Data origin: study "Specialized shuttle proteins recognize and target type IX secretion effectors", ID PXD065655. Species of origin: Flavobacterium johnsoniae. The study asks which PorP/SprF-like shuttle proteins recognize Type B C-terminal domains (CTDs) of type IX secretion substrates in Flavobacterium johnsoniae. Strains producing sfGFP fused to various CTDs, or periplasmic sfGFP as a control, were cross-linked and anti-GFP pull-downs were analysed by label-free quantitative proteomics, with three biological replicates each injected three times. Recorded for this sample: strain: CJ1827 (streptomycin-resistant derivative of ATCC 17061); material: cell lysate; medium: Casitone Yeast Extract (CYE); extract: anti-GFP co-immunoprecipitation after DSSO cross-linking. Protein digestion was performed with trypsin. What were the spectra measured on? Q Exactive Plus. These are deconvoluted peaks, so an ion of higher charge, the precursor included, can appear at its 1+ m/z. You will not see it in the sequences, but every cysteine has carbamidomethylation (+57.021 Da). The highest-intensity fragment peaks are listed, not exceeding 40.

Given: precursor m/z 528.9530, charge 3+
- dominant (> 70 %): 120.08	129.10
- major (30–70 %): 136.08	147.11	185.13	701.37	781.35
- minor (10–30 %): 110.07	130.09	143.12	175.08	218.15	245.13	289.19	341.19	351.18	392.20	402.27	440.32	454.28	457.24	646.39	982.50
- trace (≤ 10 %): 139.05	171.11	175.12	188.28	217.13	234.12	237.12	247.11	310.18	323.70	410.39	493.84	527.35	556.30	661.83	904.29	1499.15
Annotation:
120.08  imm F
129.10  y1-H2O
130.09  y1-NH3
136.08  imm Y
147.11  y1
310.18  y2
351.18  y5²⁺
392.20  internal PFF
440.32  b4
457.24  y3
527.35  b5
556.30  b10-NH3²⁺
701.37  y5
What it could be: {"KVVLSENNPFFYK": "high"}
Theoretical neutral mass: 1583.8348 Da; Precursor mass error: +1.5 ppm; Share of listed intensity explained: 52%; Bond coverage: 6 of 12; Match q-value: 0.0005; Precursor neutral mass: 1583.837 Da; Order not shown by the fragments: K1-L4, E6-N8, P9-F10